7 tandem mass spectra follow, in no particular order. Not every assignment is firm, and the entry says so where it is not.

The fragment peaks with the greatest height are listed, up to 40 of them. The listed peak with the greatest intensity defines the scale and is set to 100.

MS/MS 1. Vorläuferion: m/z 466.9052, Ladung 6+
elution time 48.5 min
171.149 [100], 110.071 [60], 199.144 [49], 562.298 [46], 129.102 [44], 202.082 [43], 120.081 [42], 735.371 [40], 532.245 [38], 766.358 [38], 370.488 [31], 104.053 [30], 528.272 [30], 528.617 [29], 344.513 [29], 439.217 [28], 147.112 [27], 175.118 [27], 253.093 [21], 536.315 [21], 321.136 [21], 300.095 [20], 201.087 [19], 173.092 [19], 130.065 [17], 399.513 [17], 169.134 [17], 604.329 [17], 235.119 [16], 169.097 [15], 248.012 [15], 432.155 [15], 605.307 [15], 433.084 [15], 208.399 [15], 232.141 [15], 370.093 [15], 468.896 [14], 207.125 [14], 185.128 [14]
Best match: WRGVRPTVRGTAMNPVDHPHGGGEGR (60%)
Interpreted peaks: y1 175.118, y2 232.141, y6 532.245, y8 766.358, immonium M 104.053, immonium H 110.071

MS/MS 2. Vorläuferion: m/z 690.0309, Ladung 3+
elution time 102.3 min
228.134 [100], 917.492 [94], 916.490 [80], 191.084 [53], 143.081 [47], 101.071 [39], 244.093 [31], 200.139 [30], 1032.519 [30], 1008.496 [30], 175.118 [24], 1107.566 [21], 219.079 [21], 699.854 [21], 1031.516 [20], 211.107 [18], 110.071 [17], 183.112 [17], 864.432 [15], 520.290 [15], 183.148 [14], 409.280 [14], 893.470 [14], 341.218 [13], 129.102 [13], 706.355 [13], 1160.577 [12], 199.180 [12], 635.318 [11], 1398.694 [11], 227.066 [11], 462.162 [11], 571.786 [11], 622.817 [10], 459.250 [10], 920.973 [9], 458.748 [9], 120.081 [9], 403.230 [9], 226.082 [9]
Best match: INIIDTPGHVDFTIEVER (99%)
Molecular formula: C92H146N24O30; Precursor mass error: +3.5 ppm
Interpreted peaks: y1 175.118, y3 403.230, y7 893.470, y8 1008.496, y9 1107.566, y10(2+) 622.817, y12 1398.694, y12(2+) 699.854, y15(2+) 864.432, y16(2+) 920.973, b2 228.134, b3 341.218, b2-17 211.107, a2 200.139, immonium H 110.071, immonium F 120.081
Probable second peptide in the scan: SMQDPIADMLTR/2 at m/z 689.33, with b2 219.079, b4 462.162, y4 520.290, y5 635.318, y6 706.355, y8 916.490, y9 1031.516

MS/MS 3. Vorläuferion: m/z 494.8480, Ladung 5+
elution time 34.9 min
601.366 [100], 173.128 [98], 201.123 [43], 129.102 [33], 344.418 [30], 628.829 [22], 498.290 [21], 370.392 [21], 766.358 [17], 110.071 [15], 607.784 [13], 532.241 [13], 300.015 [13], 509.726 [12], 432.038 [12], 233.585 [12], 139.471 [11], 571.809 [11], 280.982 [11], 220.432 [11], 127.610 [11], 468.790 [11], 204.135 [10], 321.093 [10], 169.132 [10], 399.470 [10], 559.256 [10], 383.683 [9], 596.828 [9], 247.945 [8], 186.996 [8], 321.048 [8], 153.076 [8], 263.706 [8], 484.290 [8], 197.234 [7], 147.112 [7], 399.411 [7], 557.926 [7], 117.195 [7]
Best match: GVRPTVRGTAM[Oxidation]NPVDHPHGGGEGR (90%)
Molecular formula: C101H164N38O33S; Precursor mass error: -0.3 ppm
Interpreted peaks: y6 532.241, y8 766.358, y8(2+) 383.683, y10(2+) 509.726, y11(2+) 559.256, y12(2+) 607.784, b10(2+) 498.290, b11(2+) 571.809, b12(2+) 628.829, a2 129.102, immonium H 110.071

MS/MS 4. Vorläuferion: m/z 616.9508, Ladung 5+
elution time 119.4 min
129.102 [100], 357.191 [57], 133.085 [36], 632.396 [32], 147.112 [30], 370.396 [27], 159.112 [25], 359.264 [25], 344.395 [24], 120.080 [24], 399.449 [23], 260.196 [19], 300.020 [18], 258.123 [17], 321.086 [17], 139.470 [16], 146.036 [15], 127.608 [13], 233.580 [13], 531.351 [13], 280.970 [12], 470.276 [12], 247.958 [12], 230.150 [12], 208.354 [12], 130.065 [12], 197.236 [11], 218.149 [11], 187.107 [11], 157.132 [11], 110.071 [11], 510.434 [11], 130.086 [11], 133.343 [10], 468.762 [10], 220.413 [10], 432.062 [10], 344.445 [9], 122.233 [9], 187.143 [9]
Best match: TKPHVNVGTIGHVDHGKTTLTAAITTVLAK (60%)
Interpreted peaks: y1 147.112, y2 218.149, y5 531.351, y6 632.396, b2 230.150, y1-18 129.102, y1-17 130.086, immonium H 110.071

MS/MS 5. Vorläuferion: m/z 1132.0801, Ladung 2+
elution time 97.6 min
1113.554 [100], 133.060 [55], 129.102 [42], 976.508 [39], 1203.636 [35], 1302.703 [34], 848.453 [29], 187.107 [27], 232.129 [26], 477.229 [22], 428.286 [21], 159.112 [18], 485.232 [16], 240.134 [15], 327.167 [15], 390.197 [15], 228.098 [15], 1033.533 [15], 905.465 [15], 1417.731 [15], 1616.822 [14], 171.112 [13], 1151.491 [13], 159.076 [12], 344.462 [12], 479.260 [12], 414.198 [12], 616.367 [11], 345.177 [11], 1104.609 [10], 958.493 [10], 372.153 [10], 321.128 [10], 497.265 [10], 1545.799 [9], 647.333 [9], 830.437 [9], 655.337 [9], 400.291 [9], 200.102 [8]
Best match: KVSISTTMGAGVAVDQAGLSASVN (99%)
Molecular formula: C94H163N27O35S; Precursor mass error: -3.1 ppm
Interpreted peaks: y1 133.060, y2 232.129, y4 390.197, y5 477.229, y7 647.333, b4 428.286, b6 616.367, b8 848.453, b9 905.465, b10 976.508, b11 1033.533, b13 1203.636, b14 1302.703, b15 1417.731, b16 1545.799, b17 1616.822, y12-18 1113.554, b8-18 830.437, b10-18 958.493, a4 400.291, int SA 159.076, int VS-28 159.112, int VA 171.112, int VS 187.107, int QA 200.102, int SASV 345.177, int DQAG 372.153, int AVDQ 414.198

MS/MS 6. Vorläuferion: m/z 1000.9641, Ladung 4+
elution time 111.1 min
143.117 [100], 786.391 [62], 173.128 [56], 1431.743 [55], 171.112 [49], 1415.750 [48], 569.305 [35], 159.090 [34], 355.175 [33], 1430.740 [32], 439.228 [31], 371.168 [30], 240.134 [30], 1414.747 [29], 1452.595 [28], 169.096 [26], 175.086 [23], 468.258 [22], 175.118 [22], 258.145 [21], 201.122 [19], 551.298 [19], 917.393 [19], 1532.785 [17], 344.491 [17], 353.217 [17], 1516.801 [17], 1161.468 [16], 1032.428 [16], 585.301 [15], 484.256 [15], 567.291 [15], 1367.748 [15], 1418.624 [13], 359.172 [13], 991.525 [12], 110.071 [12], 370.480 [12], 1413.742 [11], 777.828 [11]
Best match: GISITTSVMQFPYHDCLVNLLDTPGHEDFSEDTYR (90%)
Molecular formula: C176H262N44O59S2; Precursor mass error: -0.6 ppm
Interpreted peaks: y1 175.118, y3 439.228, y7 917.393, y8 1032.428, y9 1161.468, y12 1452.595, y24(2+) 1418.624, b2 171.112, b3 258.145, b3-18 240.134, b4-18 353.217, a2 143.117, int VMQ 359.172, immonium H 110.071

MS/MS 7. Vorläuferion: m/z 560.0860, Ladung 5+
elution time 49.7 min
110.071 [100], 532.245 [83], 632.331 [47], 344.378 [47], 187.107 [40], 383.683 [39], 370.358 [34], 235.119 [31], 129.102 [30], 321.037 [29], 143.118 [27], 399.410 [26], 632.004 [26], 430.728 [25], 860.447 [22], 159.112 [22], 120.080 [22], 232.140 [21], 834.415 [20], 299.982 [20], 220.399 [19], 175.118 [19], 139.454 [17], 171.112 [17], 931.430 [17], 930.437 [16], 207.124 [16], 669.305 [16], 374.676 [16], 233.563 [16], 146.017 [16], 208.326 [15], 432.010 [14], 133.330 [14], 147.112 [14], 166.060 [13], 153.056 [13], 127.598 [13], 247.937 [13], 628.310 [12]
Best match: WRGVRPTVRGTAMNPVDHPHGGGEGR (60%)
Interpreted peaks: y1 175.118, y2 232.140, y6 532.245, y7 669.305, y8(2+) 383.683, b17(3+) 632.004, y8-18(2+) 374.676, immonium H 110.071

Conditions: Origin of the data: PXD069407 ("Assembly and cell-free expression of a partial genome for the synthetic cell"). A multicistronic plasmid carrying several genes relevant to a synthetic cell, forming a partial minimal genome, was expressed in the recombinant PURE cell-free system. Protein digestion was performed with trypsin. MS instrument: Q Exactive.